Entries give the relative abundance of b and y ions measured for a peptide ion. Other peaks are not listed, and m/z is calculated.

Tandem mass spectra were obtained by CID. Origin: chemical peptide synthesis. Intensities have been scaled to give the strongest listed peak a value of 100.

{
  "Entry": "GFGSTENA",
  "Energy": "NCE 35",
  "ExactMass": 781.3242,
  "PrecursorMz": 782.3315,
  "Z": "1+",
  "mz": [262.119, 333.140, 349.151, 434.188, 450.198, 521.220, 578.242, 579.241, 693.284, 725.310],
  "height": [2, 11, 4, 29, 15, 18, 78, 100, 100, 5],
  "label": ["b3", "y3", "b4", "y4", "b5", "y5", "y6", "b6", "b7", "y7"]
}

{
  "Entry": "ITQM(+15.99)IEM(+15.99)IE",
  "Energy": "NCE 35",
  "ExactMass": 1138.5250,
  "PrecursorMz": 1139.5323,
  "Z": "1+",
  "mz": [490.233, 537.222, 603.317, 650.307, 732.360, 797.342, 879.395, 925.401, 992.479, 1026.448],
  "height": [3, 3, 6, 6, 8, 7, 33, 6, 100, 1],
  "label": ["b4", "y4", "b5", "y5", "b6", "y6", "b7", "y7", "b8", "y8"]
}

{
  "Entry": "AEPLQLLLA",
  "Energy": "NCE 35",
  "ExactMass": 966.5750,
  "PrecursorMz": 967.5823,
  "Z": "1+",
  "mz": [539.282, 652.366, 765.451, 767.503, 878.535],
  "height": [2, 10, 44, 16, 100],
  "label": ["b5", "b6", "b7", "y7", "b8"]
}

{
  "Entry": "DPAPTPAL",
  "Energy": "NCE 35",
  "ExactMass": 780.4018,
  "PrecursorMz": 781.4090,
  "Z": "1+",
  "mz": [284.124, 300.192, 381.177, 401.239, 482.225, 498.292, 569.329, 579.277, 650.314, 666.382],
  "height": [9, 46, 3, 4, 57, 100, 29, 1, 58, 8],
  "label": ["b3", "y3", "b4", "y4", "b5", "y5", "y6", "b6", "b7", "y7"]
}

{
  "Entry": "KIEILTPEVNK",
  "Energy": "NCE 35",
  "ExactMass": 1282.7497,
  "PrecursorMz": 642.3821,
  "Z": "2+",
  "mz": [242.186, 261.156, 360.224, 371.229, 457.271, 484.313, 489.267, 569.329, 578.335, 586.320, 597.397, 687.367, 698.445, 800.451, 913.535, 924.540, 1023.608, 1042.578, 1137.651, 1155.662],
  "height": [8, 13, 15, 10, 5, 20, 3, 23, 1, 80, 42, 87, 39, 74, 48, 21, 24, 100, 12, 60],
  "label": ["b2", "y2", "y3", "b3", "y8^2", "b4", "y4", "b10^2", "y10^2", "y5", "b5", "y6", "b6", "y7", "y8", "b8", "b9", "y9", "b10", "y10"]
}

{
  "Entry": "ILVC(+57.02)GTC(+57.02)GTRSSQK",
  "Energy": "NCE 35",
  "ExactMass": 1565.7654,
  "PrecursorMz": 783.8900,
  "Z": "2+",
  "mz": [227.175, 275.171, 326.244, 362.203, 449.235, 486.274, 512.746, 541.256, 543.296, 559.776, 603.292, 605.337, 621.272, 644.344, 646.808, 670.806, 706.384, 710.837, 727.348, 763.406, 804.374, 861.396, 923.436, 962.443, 1024.484, 1081.505, 1118.545, 1205.577, 1241.536, 1292.609, 1340.604, 1420.667],
  "height": [8, 4, 8, 4, 7, 3, 3, 4, 3, 2, 6, 11, 57, 4, 5, 100, 5, 10, 27, 26, 2, 2, 22, 1, 11, 40, 10, 7, 37, 7, 13, 10],
  "label": ["b2", "y2", "b3", "y3", "y4", "b4", "y9^2", "y10^2", "b5", "b10^2", "b11^2", "y5", "y11^2", "b6", "b12^2", "y12^2", "y6", "b13^2", "y13^2", "y7", "b7", "b8", "y8", "b9", "y9", "y10", "b10", "b11", "y11", "b12", "y12", "b13"]
}

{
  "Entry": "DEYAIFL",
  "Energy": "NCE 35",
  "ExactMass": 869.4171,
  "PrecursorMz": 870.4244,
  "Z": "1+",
  "mz": [392.254, 408.140, 463.292, 479.177, 592.261, 626.355, 739.330],
  "height": [4, 15, 2, 48, 100, 8, 86],
  "label": ["y3", "b3", "y4", "b4", "b5", "y5", "b6"]
}

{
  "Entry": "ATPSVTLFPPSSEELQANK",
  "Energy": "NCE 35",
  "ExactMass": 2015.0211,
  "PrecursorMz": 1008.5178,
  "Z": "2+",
  "mz": [551.772, 573.336, 670.377, 702.378, 730.375, 817.445, 831.421, 922.475, 972.999, 1102.537, 1185.615, 1199.590, 1314.658, 1346.659, 1443.700, 1459.743, 1560.790, 1684.843, 1755.880, 1869.923],
  "height": [1, 3, 4, 2, 1, 26, 2, 13, 2, 3, 1, 100, 1, 35, 2, 4, 8, 2, 2, 1],
  "label": ["y10^2", "y5", "b7", "y6", "y13^2", "b8", "y7", "y17^2", "y18^2", "y10", "b12", "y11", "b13", "y12", "b14", "y13", "y14", "b16", "b17", "b18"]
}

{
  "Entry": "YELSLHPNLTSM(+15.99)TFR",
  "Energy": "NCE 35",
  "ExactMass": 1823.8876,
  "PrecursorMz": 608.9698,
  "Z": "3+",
  "mz": [293.113, 406.197, 541.769, 657.302, 666.840, 710.356, 743.372, 758.350, 766.898, 831.419, 1082.530],
  "height": [11, 1, 6, 2, 3, 17, 2, 7, 100, 9, 2],
  "label": ["b2", "b3", "y9^2", "y5", "y11^2", "y12^2", "b6", "y6", "y13^2", "y14^2", "y9"]
}

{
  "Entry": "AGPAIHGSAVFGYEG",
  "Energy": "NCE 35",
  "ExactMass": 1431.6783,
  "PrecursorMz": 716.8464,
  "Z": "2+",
  "mz": [226.119, 297.156, 368.145, 410.240, 425.167, 431.233, 504.767, 512.230, 533.277, 547.299, 572.235, 604.320, 614.809, 652.817, 671.304, 679.330, 681.328, 691.352, 742.341, 762.389, 861.458, 886.394, 1008.526, 1023.453, 1065.548, 1136.537, 1228.611],
  "height": [1, 2, 11, 4, 8, 1, 2, 2, 13, 7, 50, 2, 37, 9, 24, 83, 6, 7, 3, 16, 100, 5, 55, 7, 23, 2, 35],
  "label": ["b3", "b4", "y3", "b5", "y4", "b10^2", "b11^2", "y10^2", "b12^2", "b6", "y5", "b7", "b13^2", "y13^2", "y6", "b14^2", "y14^2", "b8", "y7", "b9", "b10", "y9", "b11", "y10", "b12", "y11", "b13"]
}

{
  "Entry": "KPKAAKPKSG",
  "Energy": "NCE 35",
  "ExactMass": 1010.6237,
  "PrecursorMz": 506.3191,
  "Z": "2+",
  "mz": [163.071, 226.155, 312.713, 354.250, 361.240, 388.219, 393.745, 425.287, 442.272, 468.803, 496.324, 516.314, 587.351, 624.419, 658.388, 721.472, 786.483, 849.567, 883.536],
  "height": [2, 41, 4, 5, 15, 18, 16, 100, 68, 13, 15, 6, 11, 33, 26, 10, 58, 2, 32],
  "label": ["y2", "b2", "b6^2", "b3", "b7^2", "y4", "y8^2", "b4", "y9^2", "b9^2", "b5", "y5", "y6", "b6", "y7", "b7", "y8", "b8", "y9"]
}

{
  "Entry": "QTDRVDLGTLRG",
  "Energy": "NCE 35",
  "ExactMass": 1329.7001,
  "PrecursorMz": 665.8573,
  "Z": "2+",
  "mz": [345.224, 443.225, 446.272, 493.791, 501.242, 503.294, 550.291, 551.304, 600.310, 601.828, 616.378, 628.341, 715.337, 731.405, 828.421, 830.473, 885.442, 986.574, 1099.574],
  "height": [1, 5, 1, 48, 4, 8, 2, 4, 4, 4, 100, 36, 65, 9, 4, 6, 1, 2, 2],
  "label": ["y3", "b8^2", "y4", "y9^2", "b4", "y5", "b10^2", "y10^2", "b5", "y11^2", "y6", "b11^2", "b6", "y7", "b7", "y8", "b8", "y9", "b10"]
}

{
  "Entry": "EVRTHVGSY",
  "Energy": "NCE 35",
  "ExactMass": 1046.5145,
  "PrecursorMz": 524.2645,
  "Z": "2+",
  "mz": [182.081, 229.118, 269.113, 312.167, 326.135, 361.701, 385.219, 390.212, 410.209, 425.203, 433.728, 459.743, 486.267, 562.262, 623.326, 663.310, 722.394, 779.416, 819.411, 866.448],
  "height": [28, 2, 28, 13, 18, 26, 10, 44, 11, 100, 92, 87, 5, 3, 96, 10, 74, 19, 10, 3],
  "label": ["y1", "b2", "y2", "b5^2", "y3", "b6^2", "b3", "b7^2", "y7^2", "y4", "b8^2", "y8^2", "b4", "y5", "b5", "y6", "b6", "b7", "y7", "b8"]
}